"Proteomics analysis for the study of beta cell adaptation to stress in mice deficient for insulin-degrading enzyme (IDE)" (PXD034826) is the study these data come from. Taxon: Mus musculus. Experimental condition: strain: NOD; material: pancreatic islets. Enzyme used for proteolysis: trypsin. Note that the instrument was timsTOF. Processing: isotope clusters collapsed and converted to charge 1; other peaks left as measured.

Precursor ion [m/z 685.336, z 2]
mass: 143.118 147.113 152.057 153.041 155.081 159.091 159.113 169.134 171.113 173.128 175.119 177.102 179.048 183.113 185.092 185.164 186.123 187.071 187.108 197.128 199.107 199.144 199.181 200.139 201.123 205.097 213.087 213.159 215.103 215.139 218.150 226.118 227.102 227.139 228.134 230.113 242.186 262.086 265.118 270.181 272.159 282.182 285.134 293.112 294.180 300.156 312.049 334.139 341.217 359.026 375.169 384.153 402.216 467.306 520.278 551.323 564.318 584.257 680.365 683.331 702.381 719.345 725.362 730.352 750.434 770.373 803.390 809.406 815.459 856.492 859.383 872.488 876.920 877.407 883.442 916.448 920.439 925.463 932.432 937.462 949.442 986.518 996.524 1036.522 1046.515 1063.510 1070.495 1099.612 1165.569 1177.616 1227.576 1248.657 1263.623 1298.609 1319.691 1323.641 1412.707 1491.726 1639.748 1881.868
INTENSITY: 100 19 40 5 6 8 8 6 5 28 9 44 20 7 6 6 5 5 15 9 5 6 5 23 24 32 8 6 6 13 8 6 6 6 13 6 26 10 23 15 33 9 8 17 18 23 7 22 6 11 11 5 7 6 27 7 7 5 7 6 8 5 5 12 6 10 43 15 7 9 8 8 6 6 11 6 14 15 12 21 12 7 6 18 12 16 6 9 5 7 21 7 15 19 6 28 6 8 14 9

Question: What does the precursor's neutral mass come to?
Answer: 1368.657 Da, the result of (m/z minus 1.00728) times 2.

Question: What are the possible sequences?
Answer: GFEVQEEGYLAK
ID confidence: near certain
Other contenders: none

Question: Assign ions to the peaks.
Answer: y(1) at 147.113; a(2) at 177.102; y(2)-H2O at 200.139; y(2)-NH3 at 201.123; b(2) at 205.097; y(2) at 218.150; b(3) at 334.139; y(5) at 551.323; y(6) at 680.365; y(7) at 809.406; y(8)-NH3 at 920.439; y(8) at 937.462; y(9) at 1036.522; y(10) at 1165.569